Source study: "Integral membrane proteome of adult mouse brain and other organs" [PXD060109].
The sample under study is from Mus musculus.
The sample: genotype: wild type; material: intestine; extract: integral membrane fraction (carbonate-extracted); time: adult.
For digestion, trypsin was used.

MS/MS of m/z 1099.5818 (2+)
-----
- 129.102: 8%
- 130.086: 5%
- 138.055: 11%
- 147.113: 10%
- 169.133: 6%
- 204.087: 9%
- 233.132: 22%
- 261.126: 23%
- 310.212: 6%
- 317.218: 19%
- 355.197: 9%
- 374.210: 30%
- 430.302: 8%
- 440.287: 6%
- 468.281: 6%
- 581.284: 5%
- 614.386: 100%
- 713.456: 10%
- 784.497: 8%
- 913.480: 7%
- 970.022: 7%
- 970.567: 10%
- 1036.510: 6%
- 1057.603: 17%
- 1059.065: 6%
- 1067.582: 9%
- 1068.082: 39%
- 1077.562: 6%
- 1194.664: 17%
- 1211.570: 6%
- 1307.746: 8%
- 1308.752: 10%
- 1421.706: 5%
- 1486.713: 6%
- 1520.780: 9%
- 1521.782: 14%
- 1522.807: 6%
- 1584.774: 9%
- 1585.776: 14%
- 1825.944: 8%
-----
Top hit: M[+15.9949]LISSEDVLHSWAVPSLGLK
Confidence: 99%
Mods: oxidation on M1
Molecular formula: C99H160N24O30S
Calculated mass: 2197.1453 Da
Error: +1.7 ppm
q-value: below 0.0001
Neutral mass: 2197.149 Da
Stretches of unproven order: M1-L2, S4-V8, P15-S16, G18-L19
Peak annotations: 129.102 is y1-H2O, 130.086 is y1-NH3, 147.113 is y1, 233.132 is a2, 261.126 is b2, 310.212 is b3-CH4SO, 317.218 is y3, 355.197 is int(AVPS), 374.210 is b3, 430.302 is y4, 468.281 is int(PSLGL), 614.386 is y6, 713.456 is y7, 784.497 is y8, 970.567 is y9, 1057.603 is y10, 1067.582 is prec-CH4SO 2+, 1077.562 is b10-CH4SO, 1194.664 is y11, 1307.746 is y12, 1308.752 is y12 M+1, 1421.706 is b13-CH4SO, 1520.780 is b14-CH4SO, 1521.782 is b14-CH4SO M+1, 1584.774 is b14, 1585.776 is b14 M+1